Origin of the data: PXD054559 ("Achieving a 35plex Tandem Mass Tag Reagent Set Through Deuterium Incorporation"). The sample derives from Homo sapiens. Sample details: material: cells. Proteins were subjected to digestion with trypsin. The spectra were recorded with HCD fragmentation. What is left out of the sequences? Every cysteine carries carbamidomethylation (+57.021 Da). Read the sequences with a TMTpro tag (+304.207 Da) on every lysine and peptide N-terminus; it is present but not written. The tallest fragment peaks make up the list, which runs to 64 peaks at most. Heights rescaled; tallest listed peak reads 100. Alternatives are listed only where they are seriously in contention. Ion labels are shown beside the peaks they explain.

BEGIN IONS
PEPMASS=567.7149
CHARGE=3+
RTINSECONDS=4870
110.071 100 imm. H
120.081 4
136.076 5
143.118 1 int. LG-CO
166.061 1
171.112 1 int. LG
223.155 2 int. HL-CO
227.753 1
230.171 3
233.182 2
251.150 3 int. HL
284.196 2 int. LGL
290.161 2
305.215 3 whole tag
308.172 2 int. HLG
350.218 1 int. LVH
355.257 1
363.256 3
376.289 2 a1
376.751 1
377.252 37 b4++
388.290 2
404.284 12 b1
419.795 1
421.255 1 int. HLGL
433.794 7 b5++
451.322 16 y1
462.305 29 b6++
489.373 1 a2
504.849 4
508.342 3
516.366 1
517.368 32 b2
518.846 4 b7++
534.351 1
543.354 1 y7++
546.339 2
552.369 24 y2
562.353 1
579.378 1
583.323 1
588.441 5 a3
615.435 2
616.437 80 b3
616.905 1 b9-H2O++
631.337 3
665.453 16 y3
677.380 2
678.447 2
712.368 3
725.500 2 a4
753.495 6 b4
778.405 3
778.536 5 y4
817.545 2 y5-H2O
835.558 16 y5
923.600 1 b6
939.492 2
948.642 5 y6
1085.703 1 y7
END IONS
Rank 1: VLVHLGLLTK
Certainty: 0.99
Elemental formula: C68[13C]14H143N15[15N]4O18
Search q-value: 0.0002
Source protein: Alpha-1,6-mannosylglycoprotein 6-beta-N-acetylglucosaminyltransferase A (MGAT5, Q09328)
Residues: 270-279
Precursor neutral mass: 1700.123 Da
Order not fixed by the main ion series: none